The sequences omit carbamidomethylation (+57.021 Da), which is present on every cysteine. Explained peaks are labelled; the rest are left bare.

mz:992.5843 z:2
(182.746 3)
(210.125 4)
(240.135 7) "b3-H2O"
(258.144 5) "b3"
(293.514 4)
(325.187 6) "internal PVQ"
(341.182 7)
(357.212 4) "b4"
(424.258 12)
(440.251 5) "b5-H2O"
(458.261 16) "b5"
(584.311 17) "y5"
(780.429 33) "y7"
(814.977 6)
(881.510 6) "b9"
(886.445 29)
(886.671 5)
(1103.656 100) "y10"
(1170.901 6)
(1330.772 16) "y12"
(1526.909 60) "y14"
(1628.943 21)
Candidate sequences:
- GTVVTPVQVPLLPVPSQPR (90%)
Elemental formula: C91H154N24O25 | Calculated mass: 1983.1517 Da | Backbone bonds with an ion: 7 of 18 | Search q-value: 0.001 | Source protein: RNA-binding protein 33 (RBM33, Q96EV2) | Position in protein: 393-411 | Taxon: Homo sapiens

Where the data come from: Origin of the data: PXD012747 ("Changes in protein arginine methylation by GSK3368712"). The sample under study is from Homo sapiens. The proteins had been digested by trypsin. Dissociation method: HCD.